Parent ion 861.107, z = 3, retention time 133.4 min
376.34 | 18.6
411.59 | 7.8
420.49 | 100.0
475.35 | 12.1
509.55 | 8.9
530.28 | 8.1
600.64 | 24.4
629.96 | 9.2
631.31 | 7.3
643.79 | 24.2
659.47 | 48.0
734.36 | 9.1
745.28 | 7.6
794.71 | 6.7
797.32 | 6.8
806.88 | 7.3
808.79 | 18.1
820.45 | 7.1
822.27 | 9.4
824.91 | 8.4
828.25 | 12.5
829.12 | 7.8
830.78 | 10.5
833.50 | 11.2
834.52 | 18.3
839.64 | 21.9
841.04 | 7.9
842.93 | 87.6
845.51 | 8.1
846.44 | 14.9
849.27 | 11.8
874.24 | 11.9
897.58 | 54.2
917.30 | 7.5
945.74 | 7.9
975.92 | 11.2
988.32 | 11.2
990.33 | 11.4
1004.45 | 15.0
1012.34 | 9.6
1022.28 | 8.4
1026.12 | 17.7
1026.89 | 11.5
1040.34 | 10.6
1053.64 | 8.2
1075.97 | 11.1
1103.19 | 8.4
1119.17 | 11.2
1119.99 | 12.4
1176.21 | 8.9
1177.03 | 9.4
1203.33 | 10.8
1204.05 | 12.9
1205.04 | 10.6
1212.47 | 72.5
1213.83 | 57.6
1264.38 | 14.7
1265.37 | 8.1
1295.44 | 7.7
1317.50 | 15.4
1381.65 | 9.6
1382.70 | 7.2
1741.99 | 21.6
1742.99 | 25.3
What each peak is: none made
Best match: none found

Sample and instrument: Taxonomy: Homo sapiens. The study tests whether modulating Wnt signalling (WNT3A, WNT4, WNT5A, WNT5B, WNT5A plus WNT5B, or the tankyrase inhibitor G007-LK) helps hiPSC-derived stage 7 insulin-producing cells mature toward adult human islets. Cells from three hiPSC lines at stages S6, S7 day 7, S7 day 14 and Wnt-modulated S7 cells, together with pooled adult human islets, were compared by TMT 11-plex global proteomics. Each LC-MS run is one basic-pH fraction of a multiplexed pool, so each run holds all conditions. Conditions of this sample: run type: fraction series; material: hiPSC-derived pancreatic endocrine cells and adult pancreatic islets (mixed in TMT pool); extract: basic pH reversed-phase peptide fraction. Enzymatic digestion was performed using trypsin. Instrument: Orbitrap Fusion; fragmentation: CID. Fragment m/z values are accurate only to about 0.5.